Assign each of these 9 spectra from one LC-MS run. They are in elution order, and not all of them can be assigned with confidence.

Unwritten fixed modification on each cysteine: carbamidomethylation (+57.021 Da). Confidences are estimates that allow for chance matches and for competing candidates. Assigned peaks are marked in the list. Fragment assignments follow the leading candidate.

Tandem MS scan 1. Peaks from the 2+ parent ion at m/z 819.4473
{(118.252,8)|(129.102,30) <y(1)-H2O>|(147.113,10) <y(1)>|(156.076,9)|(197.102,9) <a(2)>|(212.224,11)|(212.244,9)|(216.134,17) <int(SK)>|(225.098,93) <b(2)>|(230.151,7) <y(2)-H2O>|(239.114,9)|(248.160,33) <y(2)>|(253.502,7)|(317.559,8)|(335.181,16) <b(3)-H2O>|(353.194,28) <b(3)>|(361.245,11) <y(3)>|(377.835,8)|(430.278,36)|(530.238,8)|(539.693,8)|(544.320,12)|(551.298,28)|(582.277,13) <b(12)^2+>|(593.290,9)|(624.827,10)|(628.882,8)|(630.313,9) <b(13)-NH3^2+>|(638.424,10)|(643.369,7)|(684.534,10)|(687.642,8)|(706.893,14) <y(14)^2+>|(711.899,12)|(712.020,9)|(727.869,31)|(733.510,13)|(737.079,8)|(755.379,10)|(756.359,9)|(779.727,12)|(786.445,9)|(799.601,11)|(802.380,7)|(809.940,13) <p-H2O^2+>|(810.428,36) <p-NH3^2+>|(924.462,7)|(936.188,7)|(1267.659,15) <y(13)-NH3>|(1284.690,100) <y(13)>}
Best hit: HSKPSAANQQGGIITK picked at isotope +1 (probable, 90%)
Mods: none; Chemical formula: C69H117N23O23; Matched intensity: 55%

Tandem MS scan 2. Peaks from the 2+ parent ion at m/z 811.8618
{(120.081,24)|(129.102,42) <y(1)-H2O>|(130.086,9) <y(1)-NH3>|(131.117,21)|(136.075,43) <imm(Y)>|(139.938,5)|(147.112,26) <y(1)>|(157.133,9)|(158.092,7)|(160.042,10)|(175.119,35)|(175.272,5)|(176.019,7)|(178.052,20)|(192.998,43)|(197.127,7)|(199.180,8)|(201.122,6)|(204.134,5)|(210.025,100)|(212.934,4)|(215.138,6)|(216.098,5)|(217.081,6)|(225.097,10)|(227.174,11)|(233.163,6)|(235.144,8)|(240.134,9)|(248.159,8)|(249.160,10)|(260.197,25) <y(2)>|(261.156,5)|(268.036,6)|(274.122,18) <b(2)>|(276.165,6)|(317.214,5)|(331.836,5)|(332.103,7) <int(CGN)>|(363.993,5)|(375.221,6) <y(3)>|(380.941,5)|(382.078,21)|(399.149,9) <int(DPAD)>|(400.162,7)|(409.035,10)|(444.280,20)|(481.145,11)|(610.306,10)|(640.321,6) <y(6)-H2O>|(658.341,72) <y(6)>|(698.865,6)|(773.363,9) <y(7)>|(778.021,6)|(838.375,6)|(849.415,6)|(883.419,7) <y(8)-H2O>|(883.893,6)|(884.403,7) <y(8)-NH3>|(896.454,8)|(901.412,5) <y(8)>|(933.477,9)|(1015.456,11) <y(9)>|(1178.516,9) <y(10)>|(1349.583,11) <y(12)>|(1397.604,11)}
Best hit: LCGNYNQDPADDLK (secure, 99%)
Mods: only the fixed ones; Chemical formula: C67H103N19O26S; Matched intensity: 36%; Peptide ends: one end was not made by the enzyme

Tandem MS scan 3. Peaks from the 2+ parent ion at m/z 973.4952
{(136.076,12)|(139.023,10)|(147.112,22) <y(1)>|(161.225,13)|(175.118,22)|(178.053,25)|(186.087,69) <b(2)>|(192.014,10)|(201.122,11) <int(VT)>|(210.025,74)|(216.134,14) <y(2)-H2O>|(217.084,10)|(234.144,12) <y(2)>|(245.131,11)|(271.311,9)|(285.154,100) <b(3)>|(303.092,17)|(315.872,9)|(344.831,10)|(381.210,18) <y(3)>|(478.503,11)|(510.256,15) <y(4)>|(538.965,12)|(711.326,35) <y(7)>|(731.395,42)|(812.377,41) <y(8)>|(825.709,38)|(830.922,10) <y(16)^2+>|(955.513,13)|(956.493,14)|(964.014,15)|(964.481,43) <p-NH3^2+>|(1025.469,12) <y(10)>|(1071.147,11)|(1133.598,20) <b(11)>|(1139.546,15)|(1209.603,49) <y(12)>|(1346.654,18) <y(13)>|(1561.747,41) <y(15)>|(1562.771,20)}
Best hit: NAVVTNHALNVTGGSEFSK picked at isotope +1 (secure, 99%)
Mods: none; Chemical formula: C83H133N25O29; Matched intensity: 56%

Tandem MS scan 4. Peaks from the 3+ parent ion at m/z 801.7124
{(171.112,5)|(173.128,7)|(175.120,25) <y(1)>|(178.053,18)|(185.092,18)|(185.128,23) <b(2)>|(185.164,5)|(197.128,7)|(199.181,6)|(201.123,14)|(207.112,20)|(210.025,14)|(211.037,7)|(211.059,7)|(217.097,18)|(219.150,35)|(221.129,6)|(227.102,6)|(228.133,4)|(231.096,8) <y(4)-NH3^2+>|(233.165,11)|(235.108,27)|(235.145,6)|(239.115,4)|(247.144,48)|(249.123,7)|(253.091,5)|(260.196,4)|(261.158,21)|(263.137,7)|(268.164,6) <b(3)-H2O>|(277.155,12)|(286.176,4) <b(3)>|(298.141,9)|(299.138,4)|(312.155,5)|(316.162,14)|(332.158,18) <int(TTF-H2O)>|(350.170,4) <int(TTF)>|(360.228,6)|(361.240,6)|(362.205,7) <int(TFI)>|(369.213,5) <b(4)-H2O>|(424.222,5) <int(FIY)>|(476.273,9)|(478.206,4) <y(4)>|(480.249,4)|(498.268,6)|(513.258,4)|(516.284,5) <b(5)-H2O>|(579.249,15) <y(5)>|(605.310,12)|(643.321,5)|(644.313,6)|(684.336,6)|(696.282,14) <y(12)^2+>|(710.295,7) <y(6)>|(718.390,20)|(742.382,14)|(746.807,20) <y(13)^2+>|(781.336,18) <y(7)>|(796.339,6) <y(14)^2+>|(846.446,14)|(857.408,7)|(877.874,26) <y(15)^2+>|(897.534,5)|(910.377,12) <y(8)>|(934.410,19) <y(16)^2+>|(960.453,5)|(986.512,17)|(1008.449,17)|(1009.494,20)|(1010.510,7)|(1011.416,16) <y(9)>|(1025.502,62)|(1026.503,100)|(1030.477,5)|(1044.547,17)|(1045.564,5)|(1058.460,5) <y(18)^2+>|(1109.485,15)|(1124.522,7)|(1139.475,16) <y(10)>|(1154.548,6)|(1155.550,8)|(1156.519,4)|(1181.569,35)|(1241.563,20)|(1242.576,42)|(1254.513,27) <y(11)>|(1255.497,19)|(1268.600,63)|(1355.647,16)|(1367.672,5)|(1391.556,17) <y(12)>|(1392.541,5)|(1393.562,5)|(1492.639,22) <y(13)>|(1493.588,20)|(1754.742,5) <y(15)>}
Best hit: LATTFIYVTHDQTEAMTMGDR picked at isotope +2 (secure, 99%)
Mods: none; Chemical formula: C103H161N27O35S2; Matched intensity: 26%

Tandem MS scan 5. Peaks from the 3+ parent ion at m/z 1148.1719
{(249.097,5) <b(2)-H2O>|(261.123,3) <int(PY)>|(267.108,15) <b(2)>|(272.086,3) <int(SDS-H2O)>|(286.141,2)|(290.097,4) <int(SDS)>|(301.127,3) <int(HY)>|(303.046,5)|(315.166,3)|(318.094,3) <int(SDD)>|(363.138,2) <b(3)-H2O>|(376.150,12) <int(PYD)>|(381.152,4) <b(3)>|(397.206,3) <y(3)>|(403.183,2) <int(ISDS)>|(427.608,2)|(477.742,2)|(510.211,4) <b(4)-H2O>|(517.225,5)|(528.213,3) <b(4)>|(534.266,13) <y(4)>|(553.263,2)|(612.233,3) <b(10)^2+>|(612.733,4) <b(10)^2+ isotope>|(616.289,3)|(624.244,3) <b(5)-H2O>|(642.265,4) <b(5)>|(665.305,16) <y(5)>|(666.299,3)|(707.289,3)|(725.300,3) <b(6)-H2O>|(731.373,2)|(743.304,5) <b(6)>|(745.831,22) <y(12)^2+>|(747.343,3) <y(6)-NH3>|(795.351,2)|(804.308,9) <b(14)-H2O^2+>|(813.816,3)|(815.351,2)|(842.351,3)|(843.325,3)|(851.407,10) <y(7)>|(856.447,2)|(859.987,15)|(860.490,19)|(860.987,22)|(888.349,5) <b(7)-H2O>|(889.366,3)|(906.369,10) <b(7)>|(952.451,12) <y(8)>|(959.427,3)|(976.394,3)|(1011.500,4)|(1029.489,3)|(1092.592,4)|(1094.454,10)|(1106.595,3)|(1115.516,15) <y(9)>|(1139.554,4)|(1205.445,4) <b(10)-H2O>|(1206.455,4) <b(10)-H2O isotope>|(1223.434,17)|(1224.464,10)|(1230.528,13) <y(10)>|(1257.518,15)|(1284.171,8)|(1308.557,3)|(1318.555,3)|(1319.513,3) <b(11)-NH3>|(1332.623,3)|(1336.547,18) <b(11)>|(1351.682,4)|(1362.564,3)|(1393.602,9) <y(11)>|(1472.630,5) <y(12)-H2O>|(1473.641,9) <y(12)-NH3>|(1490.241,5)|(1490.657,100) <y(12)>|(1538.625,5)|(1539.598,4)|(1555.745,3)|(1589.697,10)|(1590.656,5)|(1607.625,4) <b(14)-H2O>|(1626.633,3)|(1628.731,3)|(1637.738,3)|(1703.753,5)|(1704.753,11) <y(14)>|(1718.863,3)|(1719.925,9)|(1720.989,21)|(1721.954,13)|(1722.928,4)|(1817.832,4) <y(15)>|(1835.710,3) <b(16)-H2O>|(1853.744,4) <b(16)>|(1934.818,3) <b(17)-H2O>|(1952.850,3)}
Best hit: EHNFNTYSDDISDSLN[Deamidated]VPYDYTSVMHYSK (favoured, 75%) / EHNFNTYSDDISDSLNVPYDYTSVMHYSK picked at isotope +1 (outside chance, 10%)
The extra dalton could be deamidation or an isotope peak.

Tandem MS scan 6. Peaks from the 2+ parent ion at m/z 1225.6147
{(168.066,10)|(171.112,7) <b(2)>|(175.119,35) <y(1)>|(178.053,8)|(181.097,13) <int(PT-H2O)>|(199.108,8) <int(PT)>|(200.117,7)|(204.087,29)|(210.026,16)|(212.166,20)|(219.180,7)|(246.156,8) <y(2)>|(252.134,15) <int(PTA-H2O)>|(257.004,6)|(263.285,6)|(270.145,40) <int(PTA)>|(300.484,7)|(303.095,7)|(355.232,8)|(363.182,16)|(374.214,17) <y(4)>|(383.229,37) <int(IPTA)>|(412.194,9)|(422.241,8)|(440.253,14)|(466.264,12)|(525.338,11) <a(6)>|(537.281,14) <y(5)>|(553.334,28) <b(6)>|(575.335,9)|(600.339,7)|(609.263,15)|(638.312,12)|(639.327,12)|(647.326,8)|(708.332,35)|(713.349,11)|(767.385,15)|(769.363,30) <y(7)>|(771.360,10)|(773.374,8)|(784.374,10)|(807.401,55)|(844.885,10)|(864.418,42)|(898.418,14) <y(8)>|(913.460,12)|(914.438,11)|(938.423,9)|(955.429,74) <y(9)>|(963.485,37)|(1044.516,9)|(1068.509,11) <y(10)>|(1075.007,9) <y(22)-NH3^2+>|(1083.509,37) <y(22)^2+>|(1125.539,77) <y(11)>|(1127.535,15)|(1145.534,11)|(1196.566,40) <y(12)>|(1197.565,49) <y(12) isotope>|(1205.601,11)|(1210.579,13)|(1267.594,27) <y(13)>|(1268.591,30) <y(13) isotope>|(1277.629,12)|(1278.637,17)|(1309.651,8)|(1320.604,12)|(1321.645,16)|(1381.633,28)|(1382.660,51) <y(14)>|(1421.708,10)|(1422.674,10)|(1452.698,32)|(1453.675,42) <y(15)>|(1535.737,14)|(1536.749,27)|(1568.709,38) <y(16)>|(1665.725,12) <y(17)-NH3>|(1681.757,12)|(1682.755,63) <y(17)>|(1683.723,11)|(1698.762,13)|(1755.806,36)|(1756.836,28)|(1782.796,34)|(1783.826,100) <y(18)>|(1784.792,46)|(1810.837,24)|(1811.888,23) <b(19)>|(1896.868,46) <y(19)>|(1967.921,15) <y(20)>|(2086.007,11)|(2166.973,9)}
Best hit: LGIPTALTNDAN[Deamidated]AAGIGEMTYGAAR picked at isotope +1 (favoured, 70%) / LGIPTALTN[Deamidated]DANAAGIGEMTYGAAR picked at isotope +1 (outside chance, 15%)

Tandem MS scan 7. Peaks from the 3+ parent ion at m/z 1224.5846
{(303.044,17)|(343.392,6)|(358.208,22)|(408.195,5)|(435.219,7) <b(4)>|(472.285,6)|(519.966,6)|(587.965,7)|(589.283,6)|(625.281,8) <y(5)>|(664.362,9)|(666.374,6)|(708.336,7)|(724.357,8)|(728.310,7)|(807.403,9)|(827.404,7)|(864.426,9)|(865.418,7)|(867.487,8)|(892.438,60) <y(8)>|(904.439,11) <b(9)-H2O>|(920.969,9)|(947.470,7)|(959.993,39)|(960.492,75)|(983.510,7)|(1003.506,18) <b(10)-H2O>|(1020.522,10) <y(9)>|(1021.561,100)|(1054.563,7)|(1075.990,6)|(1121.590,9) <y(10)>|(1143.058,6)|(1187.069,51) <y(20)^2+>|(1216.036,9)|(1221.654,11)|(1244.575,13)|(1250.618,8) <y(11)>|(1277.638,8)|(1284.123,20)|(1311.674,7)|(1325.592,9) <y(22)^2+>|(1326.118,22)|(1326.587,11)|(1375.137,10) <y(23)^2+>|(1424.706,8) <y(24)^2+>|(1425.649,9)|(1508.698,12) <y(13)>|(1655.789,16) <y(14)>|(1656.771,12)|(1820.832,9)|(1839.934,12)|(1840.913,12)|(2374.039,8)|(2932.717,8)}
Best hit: YGITGTTEVVYNPSYEQLFEEETKPGLEGYEK picked at isotope +1 (favoured, 70%) / YGITGTTEVVYN[Deamidated]PSYEQLFEEETKPGLEGYEK (outside chance, 20%)
The extra dalton could be deamidation or an isotope peak.

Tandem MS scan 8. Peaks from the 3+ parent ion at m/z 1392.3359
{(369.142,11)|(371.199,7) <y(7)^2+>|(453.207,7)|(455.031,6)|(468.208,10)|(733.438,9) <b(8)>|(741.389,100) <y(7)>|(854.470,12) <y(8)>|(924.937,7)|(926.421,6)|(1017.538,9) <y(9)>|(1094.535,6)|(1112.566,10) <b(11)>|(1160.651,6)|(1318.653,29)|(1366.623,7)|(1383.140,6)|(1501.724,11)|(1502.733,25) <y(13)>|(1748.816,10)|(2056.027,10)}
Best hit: HGVAGVLVYTDPADINDGLSSPDETFPN[Deamidated]SWYLPPSGVER picked at isotope +2 (uncertain, 50%) / HGVAGVLVYTDPADINDGLSSPDETFPNSWYLPPSGVER picked at isotope +3 (outside chance, 5%)
The extra dalton could be deamidation or an isotope peak.

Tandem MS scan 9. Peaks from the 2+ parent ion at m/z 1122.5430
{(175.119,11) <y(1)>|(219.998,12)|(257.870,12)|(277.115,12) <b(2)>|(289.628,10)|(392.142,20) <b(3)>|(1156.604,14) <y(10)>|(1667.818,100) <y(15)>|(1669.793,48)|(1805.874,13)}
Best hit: FEDALPEDAVVYMLSMSGIR picked at isotope +1 (probable, 90%)
Mods: none; Chemical formula: C99H155N23O32S2; Matched intensity: 62%

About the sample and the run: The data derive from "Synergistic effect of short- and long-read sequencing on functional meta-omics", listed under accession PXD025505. Proteins co-extracted from frozen feces (Qiagen AllPrep, APP buffer precipitation); 1 µg run into one SDS gel band, in-gel reduction, alkylation and trypsin digestion; nanoLC-MS/MS with a 120 min gradient on a Q Exactive HF, data-dependent top-10. Proteolysis: trypsin. Analysis was carried out on Q Exactive HF.